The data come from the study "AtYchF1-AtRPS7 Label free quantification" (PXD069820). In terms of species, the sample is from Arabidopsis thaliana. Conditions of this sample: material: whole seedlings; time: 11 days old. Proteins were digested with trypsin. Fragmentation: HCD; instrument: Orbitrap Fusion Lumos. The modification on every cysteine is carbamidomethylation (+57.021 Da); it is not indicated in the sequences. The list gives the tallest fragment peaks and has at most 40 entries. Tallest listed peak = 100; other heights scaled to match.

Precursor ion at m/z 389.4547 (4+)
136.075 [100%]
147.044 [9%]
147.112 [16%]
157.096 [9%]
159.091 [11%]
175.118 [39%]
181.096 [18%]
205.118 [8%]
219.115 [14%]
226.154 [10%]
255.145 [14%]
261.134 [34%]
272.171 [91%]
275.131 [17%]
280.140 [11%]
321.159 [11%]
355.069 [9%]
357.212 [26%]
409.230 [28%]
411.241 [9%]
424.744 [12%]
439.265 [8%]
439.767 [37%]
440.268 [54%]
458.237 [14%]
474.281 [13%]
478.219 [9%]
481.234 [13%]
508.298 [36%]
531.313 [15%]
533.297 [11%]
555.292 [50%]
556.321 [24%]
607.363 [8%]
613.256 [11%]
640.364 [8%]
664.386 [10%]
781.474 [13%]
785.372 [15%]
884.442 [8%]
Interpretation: YCVRPNTGVVHPR
Probability: 0.99
Modifications: only the fixed ones; Formula: C67H107N23O18S; Mass error: +0.8 ppm; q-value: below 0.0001; From protein: Vesicle-associated protein 1-2 (PVA12, Q9SHC8); Residues: 49-61; Protein's organism: Arabidopsis thaliana; Precursor neutral mass: 1553.790 Da
Ion assignments:
| m/z | ion |
|---|---|
| 136.08 | immonium Y |
| 157.10 | int GV |
| 175.12 | y1 |
| 205.12 | y3++ |
| 255.15 | y2-NH3 |
| 272.17 | y2 |
| 357.21 | int TGVV |
| 409.23 | y3 |
| 411.24 | y11+++ |
| 508.30 | y4 |
| 607.36 | y5 |
| 664.39 | y6 |